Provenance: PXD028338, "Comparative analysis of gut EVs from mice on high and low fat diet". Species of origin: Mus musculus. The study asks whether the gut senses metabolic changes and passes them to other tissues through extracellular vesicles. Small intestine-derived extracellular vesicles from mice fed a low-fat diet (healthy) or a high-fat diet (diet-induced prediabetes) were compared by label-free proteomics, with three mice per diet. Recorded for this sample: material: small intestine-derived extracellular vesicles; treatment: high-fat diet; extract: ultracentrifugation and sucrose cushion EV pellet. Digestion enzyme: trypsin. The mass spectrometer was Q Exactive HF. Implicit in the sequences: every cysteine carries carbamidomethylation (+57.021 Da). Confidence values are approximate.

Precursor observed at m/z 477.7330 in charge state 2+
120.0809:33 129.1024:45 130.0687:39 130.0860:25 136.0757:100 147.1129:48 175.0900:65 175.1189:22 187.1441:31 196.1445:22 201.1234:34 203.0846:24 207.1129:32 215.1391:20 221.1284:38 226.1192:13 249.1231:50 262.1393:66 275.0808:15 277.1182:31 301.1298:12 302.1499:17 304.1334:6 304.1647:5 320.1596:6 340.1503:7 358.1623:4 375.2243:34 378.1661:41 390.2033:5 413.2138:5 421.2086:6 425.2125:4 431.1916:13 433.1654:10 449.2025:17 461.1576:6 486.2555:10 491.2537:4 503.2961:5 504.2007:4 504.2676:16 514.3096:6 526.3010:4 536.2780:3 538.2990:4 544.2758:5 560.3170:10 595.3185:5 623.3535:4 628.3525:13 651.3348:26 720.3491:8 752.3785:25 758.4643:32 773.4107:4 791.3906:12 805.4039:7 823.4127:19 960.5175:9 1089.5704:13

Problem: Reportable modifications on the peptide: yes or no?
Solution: Modifications to report: none.

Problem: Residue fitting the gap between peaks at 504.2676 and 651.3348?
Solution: The residue mass of phenylalanine (F) is 147.0684, which matches the gap of 147.0672.

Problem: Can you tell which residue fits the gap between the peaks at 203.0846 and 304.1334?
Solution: Observed 101.0488, residue mass 101.0477, matched to threonine (T).

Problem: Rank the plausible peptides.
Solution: MATFEIDK (secure)

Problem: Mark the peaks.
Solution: 147.1129 is y1; 262.1393 is y2; 375.2243 is y3; 504.2676 is y4; 651.3348 is y5; 752.3785 is y6; 823.4127 is y7; 203.0846 is b2; 304.1334 is b3; 129.1024 is y1-H2O; 130.0860 is y1-NH3; 486.2555 is y4-H2O; 805.4039 is y7-H2O; 175.0900 is a2; 302.1499 is int(ATF-H2O); 320.1596 is int(ATF); 340.1503 is int(EID-H2O); 358.1623 is int(EID); 378.1661 is int(TFE); 390.2033 is int(FEI); 449.2025 is int(ATFE); 491.2537 is int(TFEI); 120.0809 is imm. F